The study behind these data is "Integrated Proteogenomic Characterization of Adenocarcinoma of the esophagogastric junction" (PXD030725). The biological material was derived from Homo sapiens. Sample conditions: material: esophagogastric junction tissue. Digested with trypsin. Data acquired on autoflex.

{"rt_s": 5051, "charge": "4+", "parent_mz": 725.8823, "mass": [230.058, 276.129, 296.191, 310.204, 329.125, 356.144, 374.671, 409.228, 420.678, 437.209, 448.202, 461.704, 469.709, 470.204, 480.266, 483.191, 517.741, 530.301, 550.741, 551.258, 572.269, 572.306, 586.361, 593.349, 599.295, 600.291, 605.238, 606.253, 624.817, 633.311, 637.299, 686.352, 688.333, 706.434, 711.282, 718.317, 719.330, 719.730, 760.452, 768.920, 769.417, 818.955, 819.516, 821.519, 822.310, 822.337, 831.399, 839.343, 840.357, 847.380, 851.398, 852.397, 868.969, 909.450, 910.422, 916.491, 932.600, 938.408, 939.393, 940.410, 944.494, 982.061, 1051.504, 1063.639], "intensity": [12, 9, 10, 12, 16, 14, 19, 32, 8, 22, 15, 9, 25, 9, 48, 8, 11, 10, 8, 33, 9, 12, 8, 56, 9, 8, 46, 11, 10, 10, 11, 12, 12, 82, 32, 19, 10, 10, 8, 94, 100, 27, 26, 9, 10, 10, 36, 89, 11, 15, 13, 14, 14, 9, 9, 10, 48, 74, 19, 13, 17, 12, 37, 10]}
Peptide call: HDALNC(+57.02)QVLITVPAC(+57.02)FEILLLAPHR
Probability correct: 99%
Modifications: carbamidomethylation on C6 and carbamidomethylation on C15
Molecular formula: C130H210N36O35S2
Protein match: Probable ATP-dependent RNA helicase DDX60 (DDX60, Q8IY21)
Protein positions: 852-876
Organism: Homo sapiens
Measured neutral mass: 2899.500 Da
Residues whose order the peaks leave open: H1-L4, P13-E17, P23-R25
Peak assignments:
* 769.417 = y13²⁺ iso1
* 768.920 = y13²⁺
* 839.343 = b7
* 706.434 = y6
* 938.408 = b8
* 593.349 = y5
* 480.266 = y4
* 932.600 = y8
* 605.238 = int PAC(+57.02)FE
* 1051.504 = b9
* 551.258 = b5
* 409.228 = y3
* 711.282 = b6
* 819.516 = y7
* 469.709 = b8²⁺
* 437.209 = b4
* 718.317 = int PAC(+57.02)FEI
* 329.125 = int PAC(+57.02)
* 356.144 = b6²⁺
* 868.969 = y15²⁺
* 982.061 = y17²⁺
* 517.741 = b9-NH3²⁺
* 822.310 = b7-NH3
* 633.311 = b11²⁺
* 276.129 = b5²⁺